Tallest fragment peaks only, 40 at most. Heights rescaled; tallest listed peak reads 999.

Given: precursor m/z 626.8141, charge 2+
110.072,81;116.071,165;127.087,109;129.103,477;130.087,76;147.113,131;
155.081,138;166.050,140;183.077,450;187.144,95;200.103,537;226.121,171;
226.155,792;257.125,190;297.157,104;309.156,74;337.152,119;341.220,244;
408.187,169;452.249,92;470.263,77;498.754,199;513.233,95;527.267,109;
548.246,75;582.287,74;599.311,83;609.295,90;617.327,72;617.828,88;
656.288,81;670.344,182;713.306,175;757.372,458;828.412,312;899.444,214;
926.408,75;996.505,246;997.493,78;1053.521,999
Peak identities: y11 = 1053.52, y2-H2O = 226.16, b2 = 200.10, y7 = 757.37, b2-NH3 = 183.08, y8 = 828.41, y10 = 996.51, y3 = 341.22, y9 = 899.44, y10 2+ = 498.75, b3 = 257.13, y6 = 670.34, int. GPA = 226.12, b5-NH3 = 408.19, y1 = 116.07, int. GP = 155.08, b4-NH3 = 337.15, int. GP-CO = 127.09, y11 2+ = 527.27, int. GPAA = 297.16, y4-H2O = 452.25, y5 = 599.31, y4 = 470.26, y5-NH3 = 582.29
Top hit: AQGPAASAEEPKP
Confidence in the match: very high, 99%
PTMs: none
Elemental formula: C53H85N15O20
Mass error: +3.3 ppm
Share of listed intensity explained: 77%
Bonds covered: 10 of 12
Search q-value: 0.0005
From protein: Brain acid soluble protein 1 (BASP1, P80723)
Protein positions: 199-211
Neutral mass: 1251.614 Da
Order not fixed by the main ion series: A1-Q2, P11-K12

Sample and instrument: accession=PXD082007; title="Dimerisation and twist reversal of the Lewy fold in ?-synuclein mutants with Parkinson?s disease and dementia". The sample is from Homo sapiens. Digested with trypsin. Tandem mass spectra were obtained by HCD.